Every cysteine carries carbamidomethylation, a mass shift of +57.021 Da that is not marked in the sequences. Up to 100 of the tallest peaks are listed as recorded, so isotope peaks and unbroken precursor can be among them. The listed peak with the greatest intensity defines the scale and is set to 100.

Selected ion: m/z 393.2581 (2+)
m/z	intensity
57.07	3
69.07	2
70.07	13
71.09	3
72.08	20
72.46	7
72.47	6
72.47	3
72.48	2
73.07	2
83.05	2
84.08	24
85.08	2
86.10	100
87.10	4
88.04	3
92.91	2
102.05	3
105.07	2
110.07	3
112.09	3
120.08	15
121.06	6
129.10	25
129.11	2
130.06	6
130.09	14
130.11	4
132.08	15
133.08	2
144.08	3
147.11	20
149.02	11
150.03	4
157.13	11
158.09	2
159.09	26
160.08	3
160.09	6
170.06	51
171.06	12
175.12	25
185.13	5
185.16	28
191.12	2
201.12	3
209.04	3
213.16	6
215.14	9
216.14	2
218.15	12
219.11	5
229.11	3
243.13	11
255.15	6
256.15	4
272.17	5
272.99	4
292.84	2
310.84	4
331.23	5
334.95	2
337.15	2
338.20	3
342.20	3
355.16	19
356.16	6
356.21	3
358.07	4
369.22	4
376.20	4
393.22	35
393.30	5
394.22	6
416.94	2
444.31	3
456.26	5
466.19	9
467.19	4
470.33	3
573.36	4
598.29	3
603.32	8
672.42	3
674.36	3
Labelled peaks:
86.10 → Imm-L/I
185.16 → a2
129.10 → y1-18
84.08 → Imm-K-17
72.08 → Imm-V
147.11 → y1
130.09 → y1-17
218.15 → y2
213.16 → b2
331.23 → y3
87.10 → Imm-L/I iso1
573.36 → y5
444.31 → y4
672.42 → y6
102.05 → Imm-E
201.12 → y2-17
342.20 → b3
85.08 → Imm-K-17 iso1
Best match: LVEILAK (confidence 0.99)
Formula: C37H68N8O10
Calculated mass: 784.5058 Da
Error: -5.3 ppm
Protein: Bifunctional Phosphomannomutase/phosphoglucomutase (manB, A0A0K2GFY5)
Measured neutral mass: 784.502 Da

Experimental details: Species: Nitrospira moscoviensis. Experimental condition: run type: fraction series; strain: M-1; genome: NZ_CP011801.1; material: cells; medium: NOB mineral salts medium with nitrite; setting: membrane bioreactor, steady state; extract: soluble protein fraction, high pH reversed-phase fractionated; fraction: high pH fraction 5. Proteolysis was carried out with trypsin. The mass spectrometer was Q Exactive.